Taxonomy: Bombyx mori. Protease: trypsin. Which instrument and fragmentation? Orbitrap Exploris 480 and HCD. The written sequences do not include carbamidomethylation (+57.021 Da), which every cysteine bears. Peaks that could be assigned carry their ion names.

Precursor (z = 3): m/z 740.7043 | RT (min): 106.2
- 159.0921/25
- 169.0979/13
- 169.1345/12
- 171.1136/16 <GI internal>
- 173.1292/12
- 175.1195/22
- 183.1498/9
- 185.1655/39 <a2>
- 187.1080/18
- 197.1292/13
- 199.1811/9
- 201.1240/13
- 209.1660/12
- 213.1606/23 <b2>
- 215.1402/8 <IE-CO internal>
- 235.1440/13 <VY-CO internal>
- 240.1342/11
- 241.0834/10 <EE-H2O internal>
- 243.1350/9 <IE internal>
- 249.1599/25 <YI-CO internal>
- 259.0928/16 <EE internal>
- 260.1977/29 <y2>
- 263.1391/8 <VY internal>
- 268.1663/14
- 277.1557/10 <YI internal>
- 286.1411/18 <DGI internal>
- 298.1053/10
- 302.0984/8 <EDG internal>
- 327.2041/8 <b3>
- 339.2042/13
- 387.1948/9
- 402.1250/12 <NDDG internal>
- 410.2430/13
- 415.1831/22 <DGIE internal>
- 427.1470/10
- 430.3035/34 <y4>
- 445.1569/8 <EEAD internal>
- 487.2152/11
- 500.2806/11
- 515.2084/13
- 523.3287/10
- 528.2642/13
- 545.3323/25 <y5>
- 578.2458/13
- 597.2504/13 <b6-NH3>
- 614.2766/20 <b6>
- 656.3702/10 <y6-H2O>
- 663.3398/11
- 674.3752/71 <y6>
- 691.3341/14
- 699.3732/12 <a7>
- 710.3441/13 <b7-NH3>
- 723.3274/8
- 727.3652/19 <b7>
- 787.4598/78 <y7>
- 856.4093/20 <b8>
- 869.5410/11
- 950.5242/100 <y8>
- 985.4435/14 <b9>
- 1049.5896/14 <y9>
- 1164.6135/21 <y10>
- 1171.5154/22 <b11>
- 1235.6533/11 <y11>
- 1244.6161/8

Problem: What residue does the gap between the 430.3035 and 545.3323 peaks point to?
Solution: A difference of 115.0288 is observed; it matches aspartate (D), residue mass 115.0269.

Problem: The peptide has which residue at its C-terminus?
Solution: Lysine (K)

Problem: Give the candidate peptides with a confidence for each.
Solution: IVNDDGIEEADVYIEDGIIK
Posterior probability: 0.99